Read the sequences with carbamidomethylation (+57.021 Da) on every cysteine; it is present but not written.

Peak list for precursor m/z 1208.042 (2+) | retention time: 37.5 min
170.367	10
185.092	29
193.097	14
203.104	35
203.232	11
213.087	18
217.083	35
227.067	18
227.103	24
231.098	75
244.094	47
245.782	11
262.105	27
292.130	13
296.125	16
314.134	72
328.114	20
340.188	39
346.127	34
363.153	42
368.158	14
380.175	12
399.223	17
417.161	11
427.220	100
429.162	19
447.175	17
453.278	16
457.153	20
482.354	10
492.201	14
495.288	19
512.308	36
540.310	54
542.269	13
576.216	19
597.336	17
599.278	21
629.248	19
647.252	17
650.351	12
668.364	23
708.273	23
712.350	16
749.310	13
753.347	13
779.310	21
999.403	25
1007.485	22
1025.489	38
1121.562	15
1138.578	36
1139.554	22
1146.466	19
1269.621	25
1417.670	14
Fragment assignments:
ion	m/z
y2	262.105
y3	363.153
y4	492.201
y6	708.273
y7	779.310
y9	999.403
y10	1146.466
b2	185.092
b3	314.134
b4	427.220
b5	540.310
b6	597.336
b7	668.364
b11	1025.489
b12	1138.578
b13	1269.621
y2-H2O	244.094
y3-NH3	346.127
b3-H2O	296.125
b7-H2O	650.351
b11-H2O	1007.485
b12-NH3	1121.562
a4	399.223
a5	512.308
internal ET-CO	203.104
internal ET-H2O	213.087
internal TD	217.083
internal PE	227.103
internal ET	231.098
internal GYA	292.130
internal PEL	340.188
internal ATDE	417.161
internal TDET	447.175
Best hit: SPELIGAGDQGIMFGYATDETEN
How sure: 0.99
Mods: none
Elemental formula: C103H155N25O40S
Monoisotopic mass: 2414.0584 Da
Bonds covered: 15 of 22
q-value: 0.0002
Specificity: one end was not made by the enzyme
Residues whose order the peaks leave open: S1-P2, G8-G11, G15-Y16, T18-D19, E22-N23

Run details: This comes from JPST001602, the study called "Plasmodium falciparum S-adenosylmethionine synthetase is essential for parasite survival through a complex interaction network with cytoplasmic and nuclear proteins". Experimental condition: organism: Plasmodium falciparum; strain: NF54; extract: streptavidin pull-down of biotinylated proteins; method: nanoLC-MS/MS Orbitrap Exploris 480 DDA positive mode. The peptides result from digestion with trypsin. The experiment used HCD for fragmentation.